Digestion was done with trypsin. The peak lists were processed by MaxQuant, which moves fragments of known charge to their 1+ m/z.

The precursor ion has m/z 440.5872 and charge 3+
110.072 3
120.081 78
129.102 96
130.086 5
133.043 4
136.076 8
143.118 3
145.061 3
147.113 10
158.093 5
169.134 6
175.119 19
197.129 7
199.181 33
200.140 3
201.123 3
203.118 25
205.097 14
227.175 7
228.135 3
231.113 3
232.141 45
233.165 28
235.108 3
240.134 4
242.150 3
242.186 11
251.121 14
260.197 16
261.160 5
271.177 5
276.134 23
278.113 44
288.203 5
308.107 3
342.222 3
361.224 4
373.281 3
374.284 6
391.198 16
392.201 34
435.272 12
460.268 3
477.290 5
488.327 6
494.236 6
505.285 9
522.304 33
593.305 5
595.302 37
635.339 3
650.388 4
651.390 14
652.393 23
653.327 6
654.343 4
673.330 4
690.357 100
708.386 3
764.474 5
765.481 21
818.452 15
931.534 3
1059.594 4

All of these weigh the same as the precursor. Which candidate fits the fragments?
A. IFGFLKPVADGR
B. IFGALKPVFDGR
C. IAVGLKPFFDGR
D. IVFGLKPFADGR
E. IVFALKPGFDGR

B
Matches (b and y ions) = 4 for A, 9 for B, 3 for C, 2 for D and 4 for E.

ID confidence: firm
Matched peaks:
- 175.119: y1+
- 232.141: y2+
- 494.236: y4+
- 593.305: y5+
- 690.357: y6+
- 818.452: y7+
- 931.534: y8+
- 1059.594: y10+
- 261.160: b2+
- 158.093: y1-NH3+
- 673.330: y6-NH3+
- 233.165: a2+
- 242.150: int. GAL
- 276.134: int. FGA
- 120.081: imm(F)